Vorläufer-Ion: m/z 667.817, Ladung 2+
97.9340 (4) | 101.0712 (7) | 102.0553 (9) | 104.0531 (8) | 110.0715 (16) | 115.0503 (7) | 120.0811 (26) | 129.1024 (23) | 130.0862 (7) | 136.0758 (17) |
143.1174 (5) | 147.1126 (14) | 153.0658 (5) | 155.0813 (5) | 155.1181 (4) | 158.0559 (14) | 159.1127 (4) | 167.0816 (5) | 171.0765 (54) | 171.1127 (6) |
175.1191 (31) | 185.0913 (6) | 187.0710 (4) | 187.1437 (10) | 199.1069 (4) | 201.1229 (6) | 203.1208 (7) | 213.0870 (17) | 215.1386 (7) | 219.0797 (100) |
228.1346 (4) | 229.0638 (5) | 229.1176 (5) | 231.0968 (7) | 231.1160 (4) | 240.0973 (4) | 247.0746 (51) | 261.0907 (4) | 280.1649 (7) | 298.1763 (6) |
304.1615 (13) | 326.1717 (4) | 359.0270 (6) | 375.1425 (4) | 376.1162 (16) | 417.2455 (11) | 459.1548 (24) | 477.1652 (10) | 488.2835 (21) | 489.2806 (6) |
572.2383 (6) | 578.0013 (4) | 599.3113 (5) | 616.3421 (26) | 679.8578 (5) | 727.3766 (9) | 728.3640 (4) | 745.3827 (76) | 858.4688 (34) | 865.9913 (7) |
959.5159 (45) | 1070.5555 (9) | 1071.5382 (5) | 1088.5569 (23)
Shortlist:
1. DMETIEQALER, probability 0.99
PTMs: none
Molecular formula: C54H91N15O22S
Theoretical neutral mass: 1333.6184 Da
Share of listed intensity explained: 66%
Bonds covered: 9 of 10
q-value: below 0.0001
Protein match: ATP-dependent Clp protease proteolytic subunit (NEMVEDRAFT_v1g192713, A7SRG8)
Protein's organism: Nematostella vectensis
Marked peaks:
175.1191,y1
304.1615,y2
417.2455,y3
488.2835,y4
616.3421,y5
745.3827,y6
858.4688,y7
959.5159,y8
1088.5569,y9
247.0746,b2
376.1162,b3
477.1652,b4
599.3113,y5-NH3
727.3766,y6-H2O
728.3640,y6-NH3
1070.5555,y9-H2O
1071.5382,y9-NH3
229.0638,b2-H2O
459.1548,b4-H2O
572.2383,b5-H2O
219.0797,a2
187.1437,int(TI-CO)
213.0870,int(ET-H2O)
215.1386,int(TI)
231.0968,int(ET)
261.0907,int(ME)
101.0712,imm Q
102.0553,imm E
104.0531,imm M

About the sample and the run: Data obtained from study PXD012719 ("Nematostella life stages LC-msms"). The biological material was derived from Nematostella vectensis. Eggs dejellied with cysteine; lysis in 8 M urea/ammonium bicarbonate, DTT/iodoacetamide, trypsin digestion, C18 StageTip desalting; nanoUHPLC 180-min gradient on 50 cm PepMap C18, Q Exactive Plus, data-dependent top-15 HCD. For digestion, trypsin was used. Precursors were fragmented using HCD.